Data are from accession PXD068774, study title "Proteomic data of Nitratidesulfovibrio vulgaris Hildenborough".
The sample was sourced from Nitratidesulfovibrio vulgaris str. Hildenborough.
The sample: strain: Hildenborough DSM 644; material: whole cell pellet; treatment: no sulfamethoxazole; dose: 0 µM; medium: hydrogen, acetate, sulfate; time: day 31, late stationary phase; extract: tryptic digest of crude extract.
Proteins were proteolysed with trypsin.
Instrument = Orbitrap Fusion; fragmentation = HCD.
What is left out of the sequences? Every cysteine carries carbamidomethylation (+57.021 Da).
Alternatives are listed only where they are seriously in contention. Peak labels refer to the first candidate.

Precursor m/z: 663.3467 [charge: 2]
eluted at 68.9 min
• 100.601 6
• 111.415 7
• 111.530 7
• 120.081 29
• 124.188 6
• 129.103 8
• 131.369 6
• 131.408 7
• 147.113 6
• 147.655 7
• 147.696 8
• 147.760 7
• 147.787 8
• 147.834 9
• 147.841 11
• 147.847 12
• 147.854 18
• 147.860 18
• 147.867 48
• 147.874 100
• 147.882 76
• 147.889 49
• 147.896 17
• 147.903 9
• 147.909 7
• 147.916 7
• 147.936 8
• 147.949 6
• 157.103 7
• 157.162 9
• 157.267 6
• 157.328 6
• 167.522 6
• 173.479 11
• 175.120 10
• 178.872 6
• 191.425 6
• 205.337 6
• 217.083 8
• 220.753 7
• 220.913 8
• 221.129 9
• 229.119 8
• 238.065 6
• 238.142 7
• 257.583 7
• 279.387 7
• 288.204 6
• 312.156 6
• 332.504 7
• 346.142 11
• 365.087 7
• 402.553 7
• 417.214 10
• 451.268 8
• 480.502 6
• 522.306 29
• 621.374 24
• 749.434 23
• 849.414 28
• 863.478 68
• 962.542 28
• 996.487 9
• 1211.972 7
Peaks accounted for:
- y1 +R, 175.120
- y2 +L, 288.204
- y3 +Y, 451.268
- y4 +A, 522.306
- y5 +V, 621.374
- y6 +Q, 749.434
- y7 +N, 863.478
- y8 +V, 962.542
- b2 +ES, 217.083
- b3-H2O, 346.142
- imm(F), 120.081
Interpretation: ESFVNQVAYLR, probability 0.99
Mods: none; Precursor mass error: +1.0 ppm; Cleavages seen: 9 of 10; From protein: Glutamate synthase domain-containing protein (DVU_0671, Q72EA7); Residues: 291-301; Neutral mass: 1324.679 Da; Stretches of unproven order: E1-S2